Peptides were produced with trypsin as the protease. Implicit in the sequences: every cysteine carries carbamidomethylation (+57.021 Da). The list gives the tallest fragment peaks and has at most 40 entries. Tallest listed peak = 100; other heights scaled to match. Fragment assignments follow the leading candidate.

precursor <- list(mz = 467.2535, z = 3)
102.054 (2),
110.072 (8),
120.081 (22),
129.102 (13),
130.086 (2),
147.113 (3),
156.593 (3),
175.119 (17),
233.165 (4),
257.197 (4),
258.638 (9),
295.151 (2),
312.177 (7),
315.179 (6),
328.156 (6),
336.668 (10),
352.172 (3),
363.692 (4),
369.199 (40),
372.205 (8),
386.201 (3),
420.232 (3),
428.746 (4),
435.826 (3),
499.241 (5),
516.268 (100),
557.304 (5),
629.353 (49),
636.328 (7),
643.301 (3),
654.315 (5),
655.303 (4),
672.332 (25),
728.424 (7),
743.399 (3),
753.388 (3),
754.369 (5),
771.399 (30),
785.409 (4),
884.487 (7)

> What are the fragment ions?
ion	m/z
immonium E	102.054
immonium H	110.072
immonium F	120.081
b2^2+	129.102
y2^2+	156.593
y1	175.119
b2	257.197
y4^2+	258.638
y2-NH3	295.151
y2	312.177
y5^2+	315.179
b6-NH3^2+	328.156
b6^2+	336.668
y3-NH3	352.172
y3	369.199
b7^2+	386.201
y4-NH3	499.241
y4	516.268
b5	557.304
y5	629.353
y11^2+	636.328
b6-H2O	654.315
b6-NH3	655.303
b6	672.332
y6	728.424
b7-H2O	753.388
b7-NH3	754.369
b7	771.399
b8	884.487

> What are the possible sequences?
KKGNEDVLFGHR (confidence 0.99)

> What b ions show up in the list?
b2, b5, b6, b7 and b8.